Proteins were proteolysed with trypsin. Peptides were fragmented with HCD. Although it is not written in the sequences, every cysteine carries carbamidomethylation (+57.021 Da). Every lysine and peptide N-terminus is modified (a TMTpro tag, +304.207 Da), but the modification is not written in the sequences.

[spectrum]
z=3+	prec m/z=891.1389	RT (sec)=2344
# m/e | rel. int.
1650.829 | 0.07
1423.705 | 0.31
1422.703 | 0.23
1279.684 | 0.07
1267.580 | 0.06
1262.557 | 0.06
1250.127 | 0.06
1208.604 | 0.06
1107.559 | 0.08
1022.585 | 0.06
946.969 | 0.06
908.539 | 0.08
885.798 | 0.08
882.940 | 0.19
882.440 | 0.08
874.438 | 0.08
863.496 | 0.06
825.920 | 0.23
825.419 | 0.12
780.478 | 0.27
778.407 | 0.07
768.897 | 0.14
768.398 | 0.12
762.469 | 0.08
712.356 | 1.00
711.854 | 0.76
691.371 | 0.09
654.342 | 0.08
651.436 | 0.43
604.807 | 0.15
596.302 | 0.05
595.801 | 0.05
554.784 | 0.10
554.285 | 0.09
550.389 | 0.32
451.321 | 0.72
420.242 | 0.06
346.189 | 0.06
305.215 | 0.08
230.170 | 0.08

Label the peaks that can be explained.
451.321 → y1
550.389 → y2
651.436 → y3
780.478 → y4
908.539 → y5
1022.585 → y6
420.242 → b1
691.371 → b3
346.189 → b3^2
778.407 → b4
1107.559 → b7
554.285 → b7^2
1208.604 → b8
604.807 → b8^2
654.342 → b9^2
1422.703 → b10
711.854 → b10^2
768.398 → b11^2
825.419 → b12^2
882.440 → b13^2
762.469 → y4-H2O
595.801 → b8-H2O^2
305.215 → cleaved tag
554.784 → b7^2 13C
596.302 → b8-H2O^2 13C
712.356 → b10^2 13C
768.897 → b11^2 13C
825.920 → b12^2 13C
1423.705 → b10 13C

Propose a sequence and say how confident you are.
DRDSISETVDLNNQETVK (almost certain)

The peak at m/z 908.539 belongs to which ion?
What appears at m/z 908.539 is y5, namely the last 5 residues (QETVK), charge 1+.

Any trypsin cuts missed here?
Yes, 1; the enzyme did not cut after R2.